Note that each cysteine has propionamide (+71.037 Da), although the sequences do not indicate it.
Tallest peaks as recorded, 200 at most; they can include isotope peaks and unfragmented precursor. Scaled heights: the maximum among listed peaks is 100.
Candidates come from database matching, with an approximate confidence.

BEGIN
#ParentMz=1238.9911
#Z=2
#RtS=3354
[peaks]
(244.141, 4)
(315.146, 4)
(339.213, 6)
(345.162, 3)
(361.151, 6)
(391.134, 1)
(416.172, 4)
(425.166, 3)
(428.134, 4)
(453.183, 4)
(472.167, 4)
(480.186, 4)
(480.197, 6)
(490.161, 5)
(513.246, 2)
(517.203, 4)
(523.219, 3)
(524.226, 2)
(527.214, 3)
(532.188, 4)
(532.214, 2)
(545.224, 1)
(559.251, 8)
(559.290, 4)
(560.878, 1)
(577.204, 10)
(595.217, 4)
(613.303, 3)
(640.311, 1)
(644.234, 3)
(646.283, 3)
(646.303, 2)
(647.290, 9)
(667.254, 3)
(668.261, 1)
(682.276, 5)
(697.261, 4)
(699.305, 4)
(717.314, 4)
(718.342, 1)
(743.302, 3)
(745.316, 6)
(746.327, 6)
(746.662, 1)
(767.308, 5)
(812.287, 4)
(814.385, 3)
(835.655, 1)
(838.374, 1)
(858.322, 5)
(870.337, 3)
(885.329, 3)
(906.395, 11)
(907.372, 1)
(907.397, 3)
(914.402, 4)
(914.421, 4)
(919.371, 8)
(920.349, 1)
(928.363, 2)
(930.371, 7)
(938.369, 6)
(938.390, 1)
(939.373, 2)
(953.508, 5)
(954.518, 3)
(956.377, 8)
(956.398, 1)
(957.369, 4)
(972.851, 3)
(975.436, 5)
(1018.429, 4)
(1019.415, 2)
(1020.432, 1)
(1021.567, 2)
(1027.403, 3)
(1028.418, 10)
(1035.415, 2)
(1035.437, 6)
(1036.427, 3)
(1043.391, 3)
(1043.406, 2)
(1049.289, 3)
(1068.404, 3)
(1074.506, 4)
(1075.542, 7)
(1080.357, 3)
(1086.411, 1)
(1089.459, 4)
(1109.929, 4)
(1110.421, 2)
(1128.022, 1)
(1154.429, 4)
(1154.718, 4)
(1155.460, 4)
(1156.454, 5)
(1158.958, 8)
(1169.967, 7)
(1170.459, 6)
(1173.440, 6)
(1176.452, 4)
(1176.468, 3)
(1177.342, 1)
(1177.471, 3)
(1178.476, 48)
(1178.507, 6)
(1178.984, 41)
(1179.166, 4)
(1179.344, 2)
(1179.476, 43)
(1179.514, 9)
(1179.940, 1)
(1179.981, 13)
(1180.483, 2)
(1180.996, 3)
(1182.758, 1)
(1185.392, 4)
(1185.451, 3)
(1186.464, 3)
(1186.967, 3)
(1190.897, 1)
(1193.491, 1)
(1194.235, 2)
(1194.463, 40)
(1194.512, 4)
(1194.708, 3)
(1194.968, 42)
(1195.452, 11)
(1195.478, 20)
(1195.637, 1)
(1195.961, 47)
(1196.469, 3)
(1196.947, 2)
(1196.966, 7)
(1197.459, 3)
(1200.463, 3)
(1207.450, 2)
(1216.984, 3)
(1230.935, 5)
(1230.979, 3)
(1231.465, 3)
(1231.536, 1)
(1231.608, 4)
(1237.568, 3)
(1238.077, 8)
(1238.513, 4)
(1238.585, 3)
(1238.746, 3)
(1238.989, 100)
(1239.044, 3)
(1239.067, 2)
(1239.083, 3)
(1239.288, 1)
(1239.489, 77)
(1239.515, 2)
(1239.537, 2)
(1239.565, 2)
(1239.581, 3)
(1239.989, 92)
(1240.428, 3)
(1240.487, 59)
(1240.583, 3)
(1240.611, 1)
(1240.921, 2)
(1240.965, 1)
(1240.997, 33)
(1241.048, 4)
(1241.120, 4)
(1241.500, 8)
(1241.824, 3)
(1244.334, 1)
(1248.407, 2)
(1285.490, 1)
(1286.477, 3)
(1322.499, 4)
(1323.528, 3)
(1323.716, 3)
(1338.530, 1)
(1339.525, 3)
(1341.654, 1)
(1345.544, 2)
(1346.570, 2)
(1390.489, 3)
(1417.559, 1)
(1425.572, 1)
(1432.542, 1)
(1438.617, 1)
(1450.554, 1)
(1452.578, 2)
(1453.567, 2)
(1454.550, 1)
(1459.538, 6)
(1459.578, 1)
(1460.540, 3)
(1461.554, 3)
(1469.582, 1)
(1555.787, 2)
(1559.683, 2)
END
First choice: unassigned
Precursor neutral mass: 2475.968 Da

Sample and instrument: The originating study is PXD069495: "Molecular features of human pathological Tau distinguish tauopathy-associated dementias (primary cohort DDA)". The sample is from Homo sapiens. Sample details: material: cerebral cortex; clinical group: Alzheimer disease; extract: sarkosyl-insoluble fraction. Digestion of the proteins employed trypsin. Acquisition was done on timsTOF Pro.